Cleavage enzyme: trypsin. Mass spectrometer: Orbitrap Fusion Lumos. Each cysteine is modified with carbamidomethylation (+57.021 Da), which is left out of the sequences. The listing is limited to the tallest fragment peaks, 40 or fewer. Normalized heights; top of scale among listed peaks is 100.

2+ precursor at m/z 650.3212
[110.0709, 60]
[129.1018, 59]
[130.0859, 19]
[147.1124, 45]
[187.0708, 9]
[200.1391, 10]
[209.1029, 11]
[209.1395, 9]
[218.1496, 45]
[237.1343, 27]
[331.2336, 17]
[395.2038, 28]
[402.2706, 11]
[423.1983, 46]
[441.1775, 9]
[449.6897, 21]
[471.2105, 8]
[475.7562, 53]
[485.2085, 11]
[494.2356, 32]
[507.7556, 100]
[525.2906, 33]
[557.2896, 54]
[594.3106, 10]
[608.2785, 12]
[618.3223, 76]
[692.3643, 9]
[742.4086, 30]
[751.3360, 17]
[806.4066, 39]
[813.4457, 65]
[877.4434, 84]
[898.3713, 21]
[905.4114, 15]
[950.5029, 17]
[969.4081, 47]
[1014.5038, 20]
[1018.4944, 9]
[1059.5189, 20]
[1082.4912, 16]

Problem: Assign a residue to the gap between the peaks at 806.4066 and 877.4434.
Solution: It works out to 71.0368, which fits alanine (A) (residue mass 71.0371).

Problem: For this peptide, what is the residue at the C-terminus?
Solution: K (lysine).

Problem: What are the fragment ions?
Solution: y1 +K = 147.1124 | y2 +A = 218.1496 | y3 +L = 331.2336 | y4 +A = 402.2706 | y6 +E(+14.02)M(+15.99) = 692.3643 | y7 +N = 806.4066 | y8 +A = 877.4434 | y9 +H = 1014.5038 | y9++ = 507.7556 | y10++ +V = 557.2896 | b2 +AD = 187.0708 | b4 +VH = 423.1983 | b5 +A = 494.2356 | b6 +N = 608.2785 | b7 +E(+14.02) = 751.3360 | b8 +M(+15.99) = 898.3713 | b8++ = 449.6897 | b9 +A = 969.4081 | b9++ = 485.2085 | b10 +L = 1082.4912 | y1-H2O = 129.1018 | y1-NH3 = 130.0859 | y2-H2O = 200.1391 | y7-CH4SO = 742.4086 | y8-CH4SO = 813.4457 | y9-CH4SO = 950.5029 | y9-CH4SO++ = 475.7562 | y10-CH4SO++ = 525.2906 | b8-NH3++ = 441.1775 | b9-CH4SO = 905.4114 | b10-CH4SO = 1018.4944 | a4 = 395.2038 | prec-CH4SO++ = 618.3223 | int(HA) = 209.1029 | int(VH-CO) = 209.1395 | int(VH) = 237.1343 | immonium H = 110.0709

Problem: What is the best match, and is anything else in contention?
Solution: ADVHANE(+14.02)M(+15.99)ALAK
Match confidence: highly likely

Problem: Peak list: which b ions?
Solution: b2, b4, b5, b6, b7, b8, b9 and b10.

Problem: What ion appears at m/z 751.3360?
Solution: Peak m/z 751.3360 -> b7: the first 7 residues (ADVHANE), charge 1+.

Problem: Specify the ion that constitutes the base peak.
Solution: The peak at m/z 507.7556 is y9++: the last 9 residues (HANEMALAK), charge 2+.